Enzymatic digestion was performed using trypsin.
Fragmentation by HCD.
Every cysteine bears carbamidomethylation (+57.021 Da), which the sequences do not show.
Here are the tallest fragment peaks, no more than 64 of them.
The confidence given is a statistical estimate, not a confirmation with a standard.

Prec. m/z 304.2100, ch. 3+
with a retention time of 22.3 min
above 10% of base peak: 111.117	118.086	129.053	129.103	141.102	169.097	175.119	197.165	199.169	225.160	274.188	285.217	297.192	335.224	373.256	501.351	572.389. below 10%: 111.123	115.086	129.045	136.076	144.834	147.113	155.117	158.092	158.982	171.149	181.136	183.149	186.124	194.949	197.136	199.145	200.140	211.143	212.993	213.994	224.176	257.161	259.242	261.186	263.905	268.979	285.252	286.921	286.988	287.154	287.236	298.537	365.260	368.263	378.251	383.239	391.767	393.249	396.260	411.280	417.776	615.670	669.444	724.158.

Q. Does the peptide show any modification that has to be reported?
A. No modifications to list.

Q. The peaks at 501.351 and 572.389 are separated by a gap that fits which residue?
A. With a residue mass of 71.037, alanine (A) matches the gap of 71.038.

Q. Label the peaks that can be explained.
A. y1 (175.119); y2 (274.188); y3 (373.256); y4 (501.351); y5 (572.389); y6 (669.444); y6++ (335.224); y7++ (391.767); y1-NH3 (158.092); y2-NH3 (257.161); b2-H2O (224.176); b2-NH3 (225.160); b4-NH3 (393.249); parent-NH3+++ (298.537); internal-PA-CO (141.102); internal-PA (169.097); internal-VV-CO (171.149); internal-IP-CO (183.149); internal-VV (199.145); internal-AK (200.140); internal-IP (211.143); internal-PAK (297.192); internal-PAKV (396.260)

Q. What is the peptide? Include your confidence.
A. KIPAKVVR
Match confidence: 99%
Next best: none

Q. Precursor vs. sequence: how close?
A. Calculation gives m/z 304.2114, hence an error of -4.6 ppm.

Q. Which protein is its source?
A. C-C motif chemokine 21 (CCL21, O00585), residues 39 to 46.

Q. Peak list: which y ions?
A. y1, y2, y3, y4, y5, y6 and y7.